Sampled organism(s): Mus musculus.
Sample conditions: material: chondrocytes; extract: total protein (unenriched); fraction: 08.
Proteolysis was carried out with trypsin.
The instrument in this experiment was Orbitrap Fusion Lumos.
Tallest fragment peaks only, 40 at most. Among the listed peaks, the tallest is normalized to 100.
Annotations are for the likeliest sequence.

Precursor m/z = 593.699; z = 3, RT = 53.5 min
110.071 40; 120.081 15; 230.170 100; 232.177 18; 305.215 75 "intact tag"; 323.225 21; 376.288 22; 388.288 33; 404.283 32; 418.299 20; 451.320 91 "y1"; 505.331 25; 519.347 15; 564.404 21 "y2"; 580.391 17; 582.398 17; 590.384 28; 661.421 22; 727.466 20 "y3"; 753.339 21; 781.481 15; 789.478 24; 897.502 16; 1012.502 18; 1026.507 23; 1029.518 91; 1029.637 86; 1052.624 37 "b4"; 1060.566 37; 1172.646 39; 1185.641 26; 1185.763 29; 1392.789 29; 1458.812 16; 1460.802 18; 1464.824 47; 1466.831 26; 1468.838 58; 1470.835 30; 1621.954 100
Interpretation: [TMTpro]-K[TMTpro]EGEYIK[TMTpro] (confidence 0.90)
PTMs: a TMTpro tag on the N-terminus, a TMTpro tag on K1 and a TMTpro tag on K7 | Calculated monoisotopic mass: 1778.0760 Da | Matched intensity: 17% | Bonds covered: 3 of 6 | Measured neutral mass: 1778.075 Da | Order not shown by the fragments: K1-E4